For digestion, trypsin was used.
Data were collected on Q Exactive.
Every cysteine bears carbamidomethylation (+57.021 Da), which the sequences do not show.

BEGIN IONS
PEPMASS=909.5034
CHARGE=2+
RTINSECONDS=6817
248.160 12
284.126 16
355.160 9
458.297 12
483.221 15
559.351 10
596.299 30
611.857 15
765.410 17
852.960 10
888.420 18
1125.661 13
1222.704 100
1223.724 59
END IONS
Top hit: LPGEAQPPQLEVTPITK
Est. probability: 90%
PTMs: none; Chemical formula: C82H136N20O26; Theoretical neutral mass: 1816.9935 Da; Share of listed intensity explained: 72%; Bond coverage: 6 of 16; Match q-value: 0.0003; Precursor neutral mass: 1816.992 Da
Fragment ions:
1222.704,y11
596.299,b6
284.126,int. PGE
611.857,y11++
483.221,int. PGEAQ
1125.661,y10
458.297,y4
248.160,y2
852.960,y16++
559.351,y5
355.160,int. PGEA